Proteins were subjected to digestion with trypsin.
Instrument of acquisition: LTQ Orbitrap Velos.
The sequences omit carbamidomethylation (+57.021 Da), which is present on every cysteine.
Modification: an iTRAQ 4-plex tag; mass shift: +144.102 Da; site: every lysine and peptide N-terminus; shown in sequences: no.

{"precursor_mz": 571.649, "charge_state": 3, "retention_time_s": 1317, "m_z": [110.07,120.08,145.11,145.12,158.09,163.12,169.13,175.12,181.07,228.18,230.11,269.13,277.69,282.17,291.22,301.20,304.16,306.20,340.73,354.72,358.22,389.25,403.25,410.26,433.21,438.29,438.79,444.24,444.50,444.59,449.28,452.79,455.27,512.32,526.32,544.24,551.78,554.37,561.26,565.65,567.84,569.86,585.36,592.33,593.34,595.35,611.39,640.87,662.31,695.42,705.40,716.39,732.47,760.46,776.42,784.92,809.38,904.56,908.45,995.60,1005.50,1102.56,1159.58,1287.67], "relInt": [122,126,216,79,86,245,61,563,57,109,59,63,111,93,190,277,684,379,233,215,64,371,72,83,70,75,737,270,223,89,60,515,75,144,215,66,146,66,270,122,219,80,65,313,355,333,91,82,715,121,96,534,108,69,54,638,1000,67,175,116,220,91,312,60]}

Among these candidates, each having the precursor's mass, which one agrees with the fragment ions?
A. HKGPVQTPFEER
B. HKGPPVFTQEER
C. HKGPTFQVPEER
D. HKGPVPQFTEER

HKGPPVFTQEER, candidate B.

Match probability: 99%
Annotation: 175.12 = y1, 304.16 = y2, 433.21 = y3, 561.26 = y4, 662.31 = y5, 809.38 = y6, 908.45 = y7, 1005.50 = y8, 1102.56 = y9, 551.78 = y9++, 1159.58 = y10, 716.39 = y11++, 282.17 = b1, 554.37 = b2, 277.69 = b2++, 611.39 = b3, 306.20 = b3++, 354.72 = b4++, 403.25 = b5++, 904.56 = b6, 452.79 = b6++, 526.32 = b7++, 640.87 = b9++, 705.40 = b10++, 158.09 = y1-NH3, 544.24 = y4-NH3, 567.84 = b8-H2O++, 565.65 = prec-H2O+++, 230.11 = int. TQ, 110.07 = imm H, 120.08 = imm F